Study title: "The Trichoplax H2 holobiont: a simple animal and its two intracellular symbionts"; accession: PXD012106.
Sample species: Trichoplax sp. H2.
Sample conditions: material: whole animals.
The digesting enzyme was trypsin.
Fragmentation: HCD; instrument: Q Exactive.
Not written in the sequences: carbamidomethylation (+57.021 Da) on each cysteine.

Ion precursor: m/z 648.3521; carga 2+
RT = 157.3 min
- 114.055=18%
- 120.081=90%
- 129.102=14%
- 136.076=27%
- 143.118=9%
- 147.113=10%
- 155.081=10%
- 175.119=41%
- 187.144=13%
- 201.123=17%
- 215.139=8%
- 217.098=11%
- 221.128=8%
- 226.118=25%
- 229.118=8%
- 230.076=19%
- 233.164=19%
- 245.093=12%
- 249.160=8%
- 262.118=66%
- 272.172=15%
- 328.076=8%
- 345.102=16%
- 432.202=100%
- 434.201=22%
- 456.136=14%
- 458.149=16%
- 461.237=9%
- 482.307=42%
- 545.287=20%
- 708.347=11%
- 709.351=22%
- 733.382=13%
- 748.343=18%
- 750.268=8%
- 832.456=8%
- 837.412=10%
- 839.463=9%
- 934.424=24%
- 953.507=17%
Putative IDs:
#1 ATAVNDELPPLR (90%)
Modifications: none
Theoretical neutral mass: 1294.6881 Da
Precursor error: +1.2 ppm
Matched intensity: 17%
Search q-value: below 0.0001
Protein match: Fatty acid desaturase domain-containing protein (TRIADDRAFT_51148, B3SCI4)
Residues: 18-29
Labelled peaks: b2-H2O (155.081), y1 (175.119), b3-H2O (226.118), y4 (482.307), y7 (839.463), y8 (953.507)